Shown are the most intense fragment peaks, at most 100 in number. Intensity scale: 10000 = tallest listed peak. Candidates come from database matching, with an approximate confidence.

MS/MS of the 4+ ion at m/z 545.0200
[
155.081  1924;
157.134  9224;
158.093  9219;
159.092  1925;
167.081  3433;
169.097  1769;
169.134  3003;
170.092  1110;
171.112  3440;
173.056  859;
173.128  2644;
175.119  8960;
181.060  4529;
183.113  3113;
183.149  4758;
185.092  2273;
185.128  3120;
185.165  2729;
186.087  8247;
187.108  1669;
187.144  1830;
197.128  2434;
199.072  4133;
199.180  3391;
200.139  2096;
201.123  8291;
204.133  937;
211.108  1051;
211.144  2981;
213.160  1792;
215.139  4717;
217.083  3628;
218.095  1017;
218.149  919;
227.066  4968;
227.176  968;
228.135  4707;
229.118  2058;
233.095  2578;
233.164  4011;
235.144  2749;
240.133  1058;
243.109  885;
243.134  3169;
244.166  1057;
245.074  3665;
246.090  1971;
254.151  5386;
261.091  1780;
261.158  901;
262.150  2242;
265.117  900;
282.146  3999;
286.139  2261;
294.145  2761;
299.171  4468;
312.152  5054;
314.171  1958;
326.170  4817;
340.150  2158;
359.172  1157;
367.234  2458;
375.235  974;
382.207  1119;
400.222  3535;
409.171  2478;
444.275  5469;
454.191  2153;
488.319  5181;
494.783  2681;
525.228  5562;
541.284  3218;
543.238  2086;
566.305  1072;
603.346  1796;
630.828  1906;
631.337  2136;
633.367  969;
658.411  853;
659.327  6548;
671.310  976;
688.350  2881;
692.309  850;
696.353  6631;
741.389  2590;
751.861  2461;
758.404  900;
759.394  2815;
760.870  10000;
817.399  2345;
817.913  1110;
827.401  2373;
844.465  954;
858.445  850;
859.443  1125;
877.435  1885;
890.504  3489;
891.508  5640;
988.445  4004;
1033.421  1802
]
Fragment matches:
- y(1), 175.119
- y(2), 262.150
- y(3), 375.235
- y(4), 488.319
- y(5), 603.346
- y(7)++, 444.275
- y(9)++, 566.305
- y(10)++, 630.828
- y(11)++, 696.353
- y(12)++, 760.870
- y(13)++, 817.399
- b(2), 245.074
- b(5), 543.238
- y(1)-NH3, 158.093
- y(12)-H2O++, 751.861
- b(2)-H2O, 227.066
- b(3)-H2O, 340.150
- b(4)-H2O, 454.191
- b(5)-H2O, 525.228
- a(2), 217.083
- internal INA, 299.171
- internal AIE, 314.171
Top hit: EDINAIEMEEDKRDLISR picked at isotope +1 (0.90)
Modifications: none | Formula: C89H150N26O35S | From protein: RNA-binding protein 25 (RBM25, P49756) | Residues: 262-279 | Organism: Homo sapiens | Residues whose order the peaks leave open: E1-D2, I3-A5, E10-D11, K12-R13

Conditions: Sample origin: Homo sapiens. Proteolytic enzyme: trypsin. The fragments were produced by HCD.